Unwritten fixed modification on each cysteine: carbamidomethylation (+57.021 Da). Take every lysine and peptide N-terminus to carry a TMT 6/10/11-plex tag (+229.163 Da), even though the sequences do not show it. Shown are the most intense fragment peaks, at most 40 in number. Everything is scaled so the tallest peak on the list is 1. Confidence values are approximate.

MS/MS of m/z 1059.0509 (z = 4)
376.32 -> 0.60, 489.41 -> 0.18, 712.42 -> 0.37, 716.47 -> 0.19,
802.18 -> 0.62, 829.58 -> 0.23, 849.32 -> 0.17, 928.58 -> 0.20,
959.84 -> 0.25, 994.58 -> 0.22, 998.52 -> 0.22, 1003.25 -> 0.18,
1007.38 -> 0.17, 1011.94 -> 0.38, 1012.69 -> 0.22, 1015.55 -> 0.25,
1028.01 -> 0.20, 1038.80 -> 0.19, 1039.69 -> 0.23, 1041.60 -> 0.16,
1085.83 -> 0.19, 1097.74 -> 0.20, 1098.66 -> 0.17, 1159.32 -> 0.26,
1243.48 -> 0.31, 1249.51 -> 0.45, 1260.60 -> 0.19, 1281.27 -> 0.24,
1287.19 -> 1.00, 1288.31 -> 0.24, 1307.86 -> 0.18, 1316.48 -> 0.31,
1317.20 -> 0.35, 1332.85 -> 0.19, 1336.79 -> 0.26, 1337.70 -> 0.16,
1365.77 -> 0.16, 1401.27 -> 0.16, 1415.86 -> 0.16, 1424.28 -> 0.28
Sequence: APISNPGMSEAGNFGGNSFM[Oxidation]PANGLTVAQNQVLNLIK (45%); APISNPGM[Oxidation]SEAGNFGGNSFMPANGLTVAQNQVLNLIK (15%)
Localization is not certain.
Marked peaks under the best match:
376.32 -> 0.60 y1, 489.41 -> 0.18 y2, 712.42 -> 0.37 b5, 716.47 -> 0.19 y4,
802.18 -> 0.62 b14 2+, 829.58 -> 0.23 y5, 849.32 -> 0.17 unassigned, 928.58 -> 0.20 y6,
959.84 -> 0.25 b18 2+, 994.58 -> 0.22 unassigned, 998.52 -> 0.22 unassigned, 1003.25 -> 0.18 unassigned,
1007.38 -> 0.17 unassigned, 1011.94 -> 0.38 y17 2+, 1012.69 -> 0.22 unassigned, 1015.55 -> 0.25 unassigned,
1028.01 -> 0.20 unassigned, 1038.80 -> 0.19 y7-H2O, 1039.69 -> 0.23 y7-NH3, 1041.60 -> 0.16 unassigned,
1085.83 -> 0.19 unassigned, 1097.74 -> 0.20 b20-H2O 2+, 1098.66 -> 0.17 unassigned, 1159.32 -> 0.26 unassigned,
1243.48 -> 0.31 unassigned, 1249.51 -> 0.45 unassigned, 1260.60 -> 0.19 unassigned, 1281.27 -> 0.24 unassigned,
1287.19 -> 1.00 unassigned, 1288.31 -> 0.24 unassigned, 1307.86 -> 0.18 unassigned, 1316.48 -> 0.31 y23 2+,
1317.20 -> 0.35 unassigned, 1332.85 -> 0.19 b25 2+, 1336.79 -> 0.26 unassigned, 1337.70 -> 0.16 unassigned,
1365.77 -> 0.16 unassigned, 1401.27 -> 0.16 unassigned, 1415.86 -> 0.16 unassigned, 1424.28 -> 0.28 unassigned

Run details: Material from Homo sapiens was analysed. Sample details: fraction: 2. Protease for the digest: trypsin. Instrument: Orbitrap Fusion Lumos, CID. The fragment scans are low resolution (about ±0.5 m/z).